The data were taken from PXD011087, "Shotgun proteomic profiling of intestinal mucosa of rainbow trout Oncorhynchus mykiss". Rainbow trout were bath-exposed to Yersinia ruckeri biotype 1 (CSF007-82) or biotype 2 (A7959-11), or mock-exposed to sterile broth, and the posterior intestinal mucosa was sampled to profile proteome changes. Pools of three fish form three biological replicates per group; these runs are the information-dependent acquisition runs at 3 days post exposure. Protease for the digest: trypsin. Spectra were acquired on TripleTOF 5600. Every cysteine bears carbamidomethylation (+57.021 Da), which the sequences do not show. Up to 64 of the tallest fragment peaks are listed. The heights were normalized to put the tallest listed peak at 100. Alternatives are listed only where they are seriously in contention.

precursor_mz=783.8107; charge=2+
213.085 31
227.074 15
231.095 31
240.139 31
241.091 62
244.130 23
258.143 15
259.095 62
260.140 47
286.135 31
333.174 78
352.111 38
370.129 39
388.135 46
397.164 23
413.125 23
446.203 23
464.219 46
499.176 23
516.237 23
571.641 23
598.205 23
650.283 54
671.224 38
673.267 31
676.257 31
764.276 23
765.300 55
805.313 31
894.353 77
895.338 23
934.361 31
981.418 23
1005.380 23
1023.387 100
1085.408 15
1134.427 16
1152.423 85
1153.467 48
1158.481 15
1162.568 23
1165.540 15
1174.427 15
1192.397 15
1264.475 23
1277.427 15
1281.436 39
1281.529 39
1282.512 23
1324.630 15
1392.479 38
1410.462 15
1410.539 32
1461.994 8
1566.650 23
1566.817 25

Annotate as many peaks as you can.
y3 = 333.174 | y4 = 464.219 | y6 = 650.283 | y7 = 765.300 | y8 = 894.353 | y9 = 1023.387 | y10 = 1152.423 | y12 = 1410.539 | b3 = 286.135 | b6 = 673.267 | y4-H2O = 446.203 | y9-H2O = 1005.380 | y10-H2O = 1134.427 | y11-NH3 = 1264.475 | b4-H2O = 397.164 | b10-H2O = 1085.408 | a3 = 258.143 | int. EEE = 388.135

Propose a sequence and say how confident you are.
GVEEEEEDGEMKDA
Estimated confidence: confident

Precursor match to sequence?
Calculated m/z 783.8092 implies an error of +1.9 ppm.